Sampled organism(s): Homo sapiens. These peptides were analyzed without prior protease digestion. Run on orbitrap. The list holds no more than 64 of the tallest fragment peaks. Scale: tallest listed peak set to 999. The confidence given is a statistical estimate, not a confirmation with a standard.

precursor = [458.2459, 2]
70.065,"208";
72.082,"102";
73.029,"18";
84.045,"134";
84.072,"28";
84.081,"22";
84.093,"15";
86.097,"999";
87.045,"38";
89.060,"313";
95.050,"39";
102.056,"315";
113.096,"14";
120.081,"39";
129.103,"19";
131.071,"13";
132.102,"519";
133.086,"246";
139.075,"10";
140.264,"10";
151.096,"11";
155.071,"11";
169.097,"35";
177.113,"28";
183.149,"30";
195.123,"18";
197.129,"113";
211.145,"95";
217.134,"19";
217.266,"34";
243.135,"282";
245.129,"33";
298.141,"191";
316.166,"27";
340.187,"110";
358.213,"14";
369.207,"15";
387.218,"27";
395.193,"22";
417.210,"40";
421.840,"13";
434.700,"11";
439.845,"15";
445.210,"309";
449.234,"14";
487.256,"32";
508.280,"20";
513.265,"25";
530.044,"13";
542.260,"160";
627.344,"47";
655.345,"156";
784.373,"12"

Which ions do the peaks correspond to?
{"132.102": "y1", "245.129": "b2", "316.166": "b3", "445.210": "b4", "542.260": "b5", "655.345": "b6", "243.135": "y2-H2O", "217.134": "a2", "417.210": "a4", "449.234": "parent-H2O++", "169.097": "int PA", "183.149": "int PL-CO", "211.145": "int PL", "298.141": "int PAE", "340.187": "int EPL", "395.193": "int PAEP", "508.280": "int PAEPL", "70.065": "immonium P", "84.045": "immonium E-H2O", "86.097": "immonium L/I", "102.056": "immonium E", "120.081": "immonium F"}

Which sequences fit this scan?
FPAEPLEL (prob. 0.95)